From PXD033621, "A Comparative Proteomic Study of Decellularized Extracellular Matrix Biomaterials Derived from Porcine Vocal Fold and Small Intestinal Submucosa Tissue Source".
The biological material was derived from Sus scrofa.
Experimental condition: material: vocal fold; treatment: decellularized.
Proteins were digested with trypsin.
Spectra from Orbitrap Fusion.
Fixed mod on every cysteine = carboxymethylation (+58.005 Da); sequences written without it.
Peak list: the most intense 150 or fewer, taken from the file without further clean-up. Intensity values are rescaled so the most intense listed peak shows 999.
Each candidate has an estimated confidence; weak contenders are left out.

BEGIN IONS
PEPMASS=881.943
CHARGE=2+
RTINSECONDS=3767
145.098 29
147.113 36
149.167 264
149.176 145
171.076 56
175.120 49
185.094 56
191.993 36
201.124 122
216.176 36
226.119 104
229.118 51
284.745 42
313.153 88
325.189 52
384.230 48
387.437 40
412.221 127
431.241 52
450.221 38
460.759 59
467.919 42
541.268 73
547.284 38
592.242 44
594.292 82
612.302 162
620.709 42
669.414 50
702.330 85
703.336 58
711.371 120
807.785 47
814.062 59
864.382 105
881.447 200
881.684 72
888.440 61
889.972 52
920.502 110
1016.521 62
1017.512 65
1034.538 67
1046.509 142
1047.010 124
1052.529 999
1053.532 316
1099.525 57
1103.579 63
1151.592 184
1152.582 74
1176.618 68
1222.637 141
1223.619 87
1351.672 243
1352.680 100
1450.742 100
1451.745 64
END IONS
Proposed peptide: SPQVEAVPTSSTLDGFK
Confidence in the match: 0.90
PTMs: none
Intensity explained: 54%
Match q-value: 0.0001
Precursor neutral mass: 1761.871 Da
Order not fixed by the main ion series: S1-P2, P8-F16
Identified fragments: y1 = 147.113, b2 = 185.094, internal VE-CO = 201.124, internal PQ = 226.119, internal VE = 229.118, b3 = 313.153, internal PQV = 325.189, b4 = 412.221, b5 = 541.268, b6-H2O = 594.292, b6 = 612.302, b7 = 711.371, y10 = 1052.529, y10 13C = 1053.532, y11 = 1151.592, y12 = 1222.637, y13 = 1351.672, y13 13C = 1352.680, y14 = 1450.742, y14 13C = 1451.745